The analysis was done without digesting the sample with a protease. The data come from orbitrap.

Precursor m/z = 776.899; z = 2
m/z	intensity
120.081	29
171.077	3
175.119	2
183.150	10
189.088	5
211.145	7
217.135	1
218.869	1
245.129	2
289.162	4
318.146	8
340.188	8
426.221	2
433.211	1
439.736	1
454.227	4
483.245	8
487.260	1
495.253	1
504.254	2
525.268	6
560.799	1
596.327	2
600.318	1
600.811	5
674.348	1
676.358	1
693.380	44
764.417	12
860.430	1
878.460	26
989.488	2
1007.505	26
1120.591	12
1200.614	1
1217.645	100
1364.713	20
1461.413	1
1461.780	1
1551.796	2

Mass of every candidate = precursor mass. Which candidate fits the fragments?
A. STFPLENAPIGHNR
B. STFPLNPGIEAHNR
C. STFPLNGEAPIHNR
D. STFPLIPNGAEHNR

The peptide is STFPLENAPIGHNR (A).

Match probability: 99%
Matched peaks: y1 (175.12), y2 (289.16), y3 (426.22), y4 (483.25), y5 (596.33), y6 (693.38), y7 (764.42), y8 (878.46), y8^2+ (439.74), y9 (1007.51), y9^2+ (504.25), y10 (1120.59), y10^2+ (560.80), y11 (1217.65), y12 (1364.71), b2 (189.09), b4 (433.21), b8 (860.43), y6-NH3 (676.36), y9-H2O (989.49), y9-H2O^2+ (495.25), y11-NH3 (1200.61), y11-H2O^2+ (600.32), y11-NH3^2+ (600.81), y12-NH3^2+ (674.35), b2-H2O (171.08), b3-H2O (318.15), internal PL-CO (183.15), internal PL (211.15), internal FP-CO (217.14), internal FP (245.13), internal PLE (340.19), internal FPLE (487.26), internal PLENA (525.27), F immonium (120.08)